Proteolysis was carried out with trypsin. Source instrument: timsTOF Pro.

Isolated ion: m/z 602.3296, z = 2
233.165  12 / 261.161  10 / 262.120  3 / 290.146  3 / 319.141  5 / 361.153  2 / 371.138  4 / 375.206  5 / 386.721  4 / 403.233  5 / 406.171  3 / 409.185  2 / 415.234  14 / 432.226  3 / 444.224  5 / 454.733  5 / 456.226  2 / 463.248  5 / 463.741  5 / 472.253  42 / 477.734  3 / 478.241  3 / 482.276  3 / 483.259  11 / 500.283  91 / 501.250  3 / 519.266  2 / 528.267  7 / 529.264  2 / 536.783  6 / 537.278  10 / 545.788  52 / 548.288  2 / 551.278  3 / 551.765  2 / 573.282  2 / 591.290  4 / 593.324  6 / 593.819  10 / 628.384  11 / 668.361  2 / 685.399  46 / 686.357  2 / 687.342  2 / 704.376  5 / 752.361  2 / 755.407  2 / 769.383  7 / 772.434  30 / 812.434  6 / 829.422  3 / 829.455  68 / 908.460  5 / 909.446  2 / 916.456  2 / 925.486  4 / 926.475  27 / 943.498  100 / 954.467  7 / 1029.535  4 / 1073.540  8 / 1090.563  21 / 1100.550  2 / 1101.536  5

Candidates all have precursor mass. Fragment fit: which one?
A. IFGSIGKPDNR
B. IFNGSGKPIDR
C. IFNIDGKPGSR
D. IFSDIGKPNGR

B, which is IFNGSGKPIDR. In terms of matched b and y ions, the counts are 8 for A, 19 for B, 9 for C and 6 for D.

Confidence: secure, 99%
Fragment matches: 290.146 [y2], 403.233 [y3], 500.283 [y4], 628.384 [y5], 685.399 [y6], 772.434 [y7], 386.721 [y7++], 829.455 [y8], 415.234 [y8++], 943.498 [y9], 472.253 [y9++], 1090.563 [y10], 545.788 [y10++], 261.161 [b2], 375.206 [b3], 432.226 [b4], 519.266 [b5], 704.376 [b7], 1029.535 [b10], 482.276 [y4-H2O], 483.259 [y4-NH3], 755.407 [y7-NH3], 812.434 [y8-NH3], 925.486 [y9-H2O], 926.475 [y9-NH3], 463.248 [y9-H2O++], 463.741 [y9-NH3++], 1073.540 [y10-NH3], 536.783 [y10-H2O++], 537.278 [y10-NH3++], 501.250 [b5-H2O], 686.357 [b7-H2O], 687.342 [b7-NH3], 233.165 [a2], 593.324 [prec-H2O++], 593.819 [prec-NH3++], 262.120 [internal-FN], 319.141 [internal-FNG], 406.171 [internal-FNGS]